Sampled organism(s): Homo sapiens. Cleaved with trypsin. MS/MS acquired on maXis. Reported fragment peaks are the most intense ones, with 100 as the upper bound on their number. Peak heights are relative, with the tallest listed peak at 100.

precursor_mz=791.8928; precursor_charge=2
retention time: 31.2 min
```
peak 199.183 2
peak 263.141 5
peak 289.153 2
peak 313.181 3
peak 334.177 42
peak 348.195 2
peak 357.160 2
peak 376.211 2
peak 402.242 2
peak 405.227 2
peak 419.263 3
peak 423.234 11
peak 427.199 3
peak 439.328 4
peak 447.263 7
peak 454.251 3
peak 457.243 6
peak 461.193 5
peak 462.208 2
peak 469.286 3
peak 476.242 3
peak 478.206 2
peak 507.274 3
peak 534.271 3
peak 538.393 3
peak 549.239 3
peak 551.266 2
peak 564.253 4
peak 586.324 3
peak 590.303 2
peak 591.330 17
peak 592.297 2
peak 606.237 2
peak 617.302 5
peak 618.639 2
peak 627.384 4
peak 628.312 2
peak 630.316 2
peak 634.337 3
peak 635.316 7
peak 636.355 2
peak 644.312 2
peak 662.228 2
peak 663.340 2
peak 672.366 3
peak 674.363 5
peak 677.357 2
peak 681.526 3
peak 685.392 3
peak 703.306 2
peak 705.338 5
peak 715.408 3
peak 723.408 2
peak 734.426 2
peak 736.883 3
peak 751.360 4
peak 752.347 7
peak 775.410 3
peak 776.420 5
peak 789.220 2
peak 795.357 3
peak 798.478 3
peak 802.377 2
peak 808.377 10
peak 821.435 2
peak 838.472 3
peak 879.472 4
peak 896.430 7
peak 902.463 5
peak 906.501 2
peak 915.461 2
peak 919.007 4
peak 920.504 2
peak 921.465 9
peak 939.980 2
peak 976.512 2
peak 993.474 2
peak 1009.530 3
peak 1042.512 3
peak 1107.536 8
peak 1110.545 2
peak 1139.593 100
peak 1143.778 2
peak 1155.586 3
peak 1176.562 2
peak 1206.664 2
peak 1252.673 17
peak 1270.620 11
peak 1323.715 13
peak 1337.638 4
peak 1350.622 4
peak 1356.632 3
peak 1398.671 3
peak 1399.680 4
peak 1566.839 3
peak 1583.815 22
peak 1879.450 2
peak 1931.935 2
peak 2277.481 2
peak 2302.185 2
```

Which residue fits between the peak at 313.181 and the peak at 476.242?
The distance between the peaks is 163.061, which fits the residue mass of tyrosine (Y), 163.063.

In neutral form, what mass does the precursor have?
The value is 1581.771 Da, the product of (m/z − 1.00728) and 2.

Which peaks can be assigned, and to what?
423.234  y4
591.330  y6
751.360  y7
808.377  y8
921.465  y9
1107.536  y10
1270.620  y11
1398.671  y12
313.181  b3
476.242  b4
775.410  b6
405.227  y4-H2O
644.312  b5-H2O
1399.680  y12+i

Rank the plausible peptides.
IAQYWLGC(+57.02)PAPGHL (confidence 99%)

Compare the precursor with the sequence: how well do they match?
We calculate m/z 791.8954, so the error is -3.3 ppm.

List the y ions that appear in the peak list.
y4, y6, y7, y8, y9, y10, y11 and y12.

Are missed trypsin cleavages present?
Missed cleavages: none.

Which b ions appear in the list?
b3, b4 and b6.